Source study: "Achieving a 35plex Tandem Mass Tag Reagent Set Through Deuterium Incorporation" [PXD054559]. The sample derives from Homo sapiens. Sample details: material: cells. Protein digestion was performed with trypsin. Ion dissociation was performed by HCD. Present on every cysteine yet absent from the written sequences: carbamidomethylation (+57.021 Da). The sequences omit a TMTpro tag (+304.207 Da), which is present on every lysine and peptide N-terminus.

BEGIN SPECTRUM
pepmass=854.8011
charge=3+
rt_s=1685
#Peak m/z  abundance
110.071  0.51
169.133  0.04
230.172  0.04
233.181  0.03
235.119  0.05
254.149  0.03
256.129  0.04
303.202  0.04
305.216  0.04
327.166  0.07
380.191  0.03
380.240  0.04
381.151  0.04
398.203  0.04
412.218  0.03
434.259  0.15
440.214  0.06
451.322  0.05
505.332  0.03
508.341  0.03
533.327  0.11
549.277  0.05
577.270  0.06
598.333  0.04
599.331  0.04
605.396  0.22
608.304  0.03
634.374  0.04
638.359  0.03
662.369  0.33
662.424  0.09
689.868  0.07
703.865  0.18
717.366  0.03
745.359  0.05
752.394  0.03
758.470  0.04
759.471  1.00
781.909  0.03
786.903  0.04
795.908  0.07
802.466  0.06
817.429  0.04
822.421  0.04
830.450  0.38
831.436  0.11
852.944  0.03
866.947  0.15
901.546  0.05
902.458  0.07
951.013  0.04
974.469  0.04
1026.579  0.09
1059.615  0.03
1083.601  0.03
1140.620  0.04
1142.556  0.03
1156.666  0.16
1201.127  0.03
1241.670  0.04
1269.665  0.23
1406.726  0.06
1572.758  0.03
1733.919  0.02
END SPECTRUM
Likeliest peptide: EVEPAPVGGEHPSAAAPGPGK
Probability correct: 99%
Explained intensity: 87%; Bond coverage: 18 of 20; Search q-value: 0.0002; Source protein: Pseudouridylate synthase RPUSD2 (RPUSD2, Q8IZ73); Position in protein: 78-98; Organism: Homo sapiens; Residues whose order the peaks leave open: P4-A5, P6-V7
Peak assignments: y5 = 759.471 | immonium H = 110.071 | b5 = 830.450 | b3 = 662.369 | b10 = 1269.665 | y3 = 605.396 | b11^2+ = 703.865 | y10 = 1156.666 | b15^2+ = 866.947 | b1 = 434.259 | b14^2+ = 831.436 | b2 = 533.327 | b7 = 1026.579 | y4 = 662.424 | int(PSAA) = 327.166 | b13^2+ = 795.908 | b16^2+ = 902.458 | b11 = 1406.726 | a5 = 802.466 | int(PVGGE) = 440.214 | int(PVGGEH) = 577.270 | y7 = 901.546 | y1 = 451.322 | int(HP) = 235.119 | y5^2+ = 380.240 | b14-18^2+ = 822.421 | b9 = 1140.620 | cleaved tag = 305.216 | y18^2+ = 951.013 | int(PSA) = 256.129 | int(PSAAA) = 398.203 | a3 = 634.374 | y3^2+ = 303.202 | b13-18^2+ = 786.903 | int(GGEH) = 381.151 | a10 = 1241.670 | b8 = 1083.601 | y11-18^2+ = 638.359 | y9 = 1059.615 | int(PVG) = 254.149 | y2 = 508.341 | b12^2+ = 752.394 | a2 = 505.332